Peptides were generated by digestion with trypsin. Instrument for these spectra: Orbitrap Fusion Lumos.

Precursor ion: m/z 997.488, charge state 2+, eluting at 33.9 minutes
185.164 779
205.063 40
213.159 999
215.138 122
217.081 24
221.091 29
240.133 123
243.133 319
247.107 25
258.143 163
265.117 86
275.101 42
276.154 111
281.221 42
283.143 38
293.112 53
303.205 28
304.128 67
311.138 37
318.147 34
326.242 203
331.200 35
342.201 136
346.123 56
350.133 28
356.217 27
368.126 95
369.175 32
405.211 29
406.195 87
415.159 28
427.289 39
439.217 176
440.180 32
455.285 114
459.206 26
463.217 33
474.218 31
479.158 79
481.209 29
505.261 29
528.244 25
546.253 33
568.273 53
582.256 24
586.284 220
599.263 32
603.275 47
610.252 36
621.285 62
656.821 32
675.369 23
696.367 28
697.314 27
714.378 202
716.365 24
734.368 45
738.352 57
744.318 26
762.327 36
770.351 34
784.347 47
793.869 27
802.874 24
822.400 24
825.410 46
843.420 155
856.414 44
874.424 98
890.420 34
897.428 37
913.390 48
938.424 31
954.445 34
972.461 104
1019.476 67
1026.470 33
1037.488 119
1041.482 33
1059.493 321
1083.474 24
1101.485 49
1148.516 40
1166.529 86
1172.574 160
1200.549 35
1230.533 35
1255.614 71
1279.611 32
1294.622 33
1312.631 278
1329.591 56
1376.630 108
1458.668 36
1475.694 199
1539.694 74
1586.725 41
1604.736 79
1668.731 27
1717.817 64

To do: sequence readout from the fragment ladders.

With m/z 997.488 and charge 2+, the precursor has a neutral mass of 1992.961 Da.

y ions read from the C-terminal end; the starting point is water plus a proton (19.018):
y2 276.154: +257.136 = maybe A + W, or E + K, or R + T; order not shown
y3 439.217: +163.063 = Y
y4 586.284: +147.067 = F
y5 714.378: +128.094 = K
y6 843.420: +129.042 = E
y7 972.461: +129.041 = E
y8 1059.493: +87.032 = S
y9 1172.574: +113.081 = L/I
y11 1376.630: +204.056 = maybe G + M(+15.99); order not shown
y12 1539.694: +163.064 = Y
y13 1668.731: +129.037 = E
The whole peptide (MH+) lies 325.24 above the last y ion, matching an unresolved gap

b series read N-terminus first; origin at a proton (1.007):
b2 213.159: +212.152 = maybe L/I + V; order not shown
b3 326.242: +113.083 = L/I
b4 455.285: +129.043 = E
b6 675.369: +220.084 = maybe G + Y; order not shown
b7 822.400: +147.031 = M(+15.99)

The complement of y 1376.630 lies 57.02 from b 675.369: G

Reading, N- to C-terminus: [212.152 Da]LEYGM(+15.99)LSEEKFY[257.136 Da] (unresolved stretches are given as masses). Each L may be isoleucine.

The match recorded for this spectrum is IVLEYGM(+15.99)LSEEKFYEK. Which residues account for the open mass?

212.152 = IV (calculated 212.152)
257.136 = EK (calculated 257.138)
Whole peptide: calculated 1992.975 Da, measured 1992.961.

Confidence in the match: 99%
Peak labels:
213.159  b2
185.164  a2
1059.493  y8
243.133  int LE
1312.631  y11-CH4SO
586.284  y4
326.242  b3
714.378  y5
1475.694  y12-CH4SO
439.217  y3
258.143  y2-H2O
1172.574  y9
843.420  y6
342.201  int VLE
215.138  int LE-CO
455.285  b4
276.154  y2
1376.630  y11
972.461  y7
368.126  int YGM(+15.99)
406.195  int LEY
265.117  int EY-CO
1604.736  y13-CH4SO
1539.694  y12
1255.614  y10-CH4SO
1717.817  y14-CH4SO
738.352  y12-CH4SO²⁺
346.123  int SEE
293.112  int EY
568.273  y4-H2O
825.410  y6-H2O
275.101  int EY-H2O
205.063  int GM(+15.99)
427.289  a4
283.143  int FY-CO
311.138  int FY
954.445  y7-H2O
318.147  int GM(+15.99)L
770.351  y12²⁺
463.217  int LEYG
1041.482  y8-H2O
440.180  int FYE
474.218  int SEEK
405.211  int EKF
221.091  int YG
505.261  int VLEY
481.209  int YGM(+15.99)L
350.133  int EYG
696.367  y5-H2O
1668.731  y13
459.206  int LSEE
217.081  int SE
822.400  b7
675.369  b6